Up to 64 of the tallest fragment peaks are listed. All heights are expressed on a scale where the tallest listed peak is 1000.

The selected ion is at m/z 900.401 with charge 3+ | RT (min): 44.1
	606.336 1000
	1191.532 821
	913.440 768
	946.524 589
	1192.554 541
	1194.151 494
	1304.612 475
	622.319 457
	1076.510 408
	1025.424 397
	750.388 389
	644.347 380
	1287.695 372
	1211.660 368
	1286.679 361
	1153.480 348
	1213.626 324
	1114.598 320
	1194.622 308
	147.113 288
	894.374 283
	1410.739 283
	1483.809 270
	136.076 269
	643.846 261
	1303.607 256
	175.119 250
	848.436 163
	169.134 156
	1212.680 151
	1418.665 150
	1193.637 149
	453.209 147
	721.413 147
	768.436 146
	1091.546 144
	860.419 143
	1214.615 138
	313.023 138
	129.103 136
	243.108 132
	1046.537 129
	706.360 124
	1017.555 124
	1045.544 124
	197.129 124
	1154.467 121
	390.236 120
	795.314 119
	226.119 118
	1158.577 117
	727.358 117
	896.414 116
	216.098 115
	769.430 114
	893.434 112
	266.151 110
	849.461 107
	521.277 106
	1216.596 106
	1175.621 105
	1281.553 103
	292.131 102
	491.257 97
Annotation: {"a2+": 129.103, "immonium Y": 136.076, "y1+": 147.113, "y4+": 390.236, "y5+": 521.277, "y6+": 622.319, "y7+": 750.388, "b8+": 894.374, "y8-NH3+": 896.414, "y8+": 913.440, "b9+": 1025.424, "y9+": 1076.510, "b10+": 1153.480, "y10+": 1191.532, "b11+": 1281.553, "y11+": 1304.612, "y12+": 1418.665}
Top hit: VGNPEHMEMQQNLDYYQTMSGVK (almost certain, 99%)
Calculated mass: 2698.1826 Da | Matched intensity: 35% | Bonds covered: 13 of 22 | Protein match: Prolyl 3-hydroxylase 1 (P3H1, Q32P28) | Position in protein: 171-193 | Precursor neutral mass: 2698.181 Da | Stretches of unproven order: V1-E8, S20-V22

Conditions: The specimen is from Homo sapiens. Ion dissociation was performed by HCD.